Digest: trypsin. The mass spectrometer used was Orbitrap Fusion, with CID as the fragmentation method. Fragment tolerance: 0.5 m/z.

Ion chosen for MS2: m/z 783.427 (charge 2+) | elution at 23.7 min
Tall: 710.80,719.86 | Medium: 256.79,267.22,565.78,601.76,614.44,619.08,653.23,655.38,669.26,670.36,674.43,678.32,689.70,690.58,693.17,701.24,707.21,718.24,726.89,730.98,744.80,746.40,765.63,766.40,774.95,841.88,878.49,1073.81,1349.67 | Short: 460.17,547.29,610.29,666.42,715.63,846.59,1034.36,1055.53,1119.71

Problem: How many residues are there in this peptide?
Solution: The peptide has 13 residues.

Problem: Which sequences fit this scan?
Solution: LSEYGSQLREKQK
Match probability: 0.99

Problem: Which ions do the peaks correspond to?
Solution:
| m/z | ion |
|---|---|
| 1073.81 | y(9) |
| 726.89 | y(12)^2+ +SEY |
| 765.63 | b(7) |
| 878.49 | b(8) +L |
| 1034.36 | b(9) +R |
| 710.80 | b(12)^2+ +EKQ |
| 1055.53 | y(9)-18 |
| 619.08 | y(10)^2+ or b(6)-18 |

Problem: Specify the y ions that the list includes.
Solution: y9 and y12.

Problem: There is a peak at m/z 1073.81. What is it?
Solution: m/z 1073.81 is identified as y(9), representing the last 9 residues (GSQLREKQK), charge 1+.